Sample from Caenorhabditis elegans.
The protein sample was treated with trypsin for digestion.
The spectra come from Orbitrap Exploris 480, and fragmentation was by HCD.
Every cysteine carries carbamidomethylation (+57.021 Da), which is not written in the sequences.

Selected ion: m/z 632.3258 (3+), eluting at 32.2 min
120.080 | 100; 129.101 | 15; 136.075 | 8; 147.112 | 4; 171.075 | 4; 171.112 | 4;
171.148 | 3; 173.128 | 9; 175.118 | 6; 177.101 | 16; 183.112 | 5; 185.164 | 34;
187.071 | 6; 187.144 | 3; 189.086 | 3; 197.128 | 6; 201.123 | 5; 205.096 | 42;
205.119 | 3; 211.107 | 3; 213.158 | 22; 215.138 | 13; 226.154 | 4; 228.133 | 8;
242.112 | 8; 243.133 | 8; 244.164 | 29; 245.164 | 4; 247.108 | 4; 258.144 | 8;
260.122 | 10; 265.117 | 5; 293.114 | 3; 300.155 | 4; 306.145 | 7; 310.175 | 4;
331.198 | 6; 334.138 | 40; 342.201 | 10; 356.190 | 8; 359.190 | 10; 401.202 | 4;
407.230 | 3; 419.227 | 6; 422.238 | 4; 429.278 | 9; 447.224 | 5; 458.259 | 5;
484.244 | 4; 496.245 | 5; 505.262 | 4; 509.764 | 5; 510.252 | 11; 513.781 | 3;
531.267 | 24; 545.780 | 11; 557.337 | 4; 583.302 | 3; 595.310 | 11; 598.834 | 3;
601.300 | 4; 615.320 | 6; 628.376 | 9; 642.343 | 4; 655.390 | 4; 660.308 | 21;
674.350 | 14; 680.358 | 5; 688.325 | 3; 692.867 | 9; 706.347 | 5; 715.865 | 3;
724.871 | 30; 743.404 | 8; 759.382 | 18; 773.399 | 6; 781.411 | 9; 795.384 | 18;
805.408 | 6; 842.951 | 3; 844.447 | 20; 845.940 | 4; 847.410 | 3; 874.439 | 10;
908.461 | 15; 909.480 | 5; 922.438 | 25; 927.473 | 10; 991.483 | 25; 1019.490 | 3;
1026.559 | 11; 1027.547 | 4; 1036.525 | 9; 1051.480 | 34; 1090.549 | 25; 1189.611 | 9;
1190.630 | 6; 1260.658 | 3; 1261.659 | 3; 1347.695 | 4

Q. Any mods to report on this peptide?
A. Yes. Modification(s): oxidation on M10.

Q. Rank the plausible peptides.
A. FGEITSAVVM[Oxidation]TDAQGKPK, confident

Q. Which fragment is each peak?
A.
immonium F: 120.08
y1-18: 129.10
y1: 147.11
int. TS-18: 171.08
int. AV: 171.11
a2: 177.10
int. GE: 187.07
int. IT-28: 187.14
int. TS: 189.09
int. IT-18: 197.13
b2: 205.10
int. IT: 215.14
y2-18: 226.15
int. TSA-18: 242.11
int. EI: 243.13
y2: 244.16
int. VM[Oxidation]: 247.11
int. SAV: 258.14
int. TSA: 260.12
int. GEI: 300.16
a3: 306.15
b3: 334.14
int. TSAV: 359.19
int. GEIT: 401.20
a4: 419.23
y4: 429.28
b4: 447.22
y9^2+: 496.25
y10-64^2+: 513.78
y10^2+: 545.78
y5: 557.34
y17^3+: 583.30
y11^2+: 595.31
y6: 628.38
y13^2+: 674.35
b7-18: 688.33
y14-18^2+: 715.87
y14^2+: 724.87
y7: 743.40
y15^2+: 781.41
b8: 805.41
y8: 844.45
y16^2+: 845.94
y17^2+: 874.44
y9: 991.48
y10-64: 1026.56
y10: 1090.55
y11: 1189.61
y12: 1260.66
y12 isotope: 1261.66
y13: 1347.70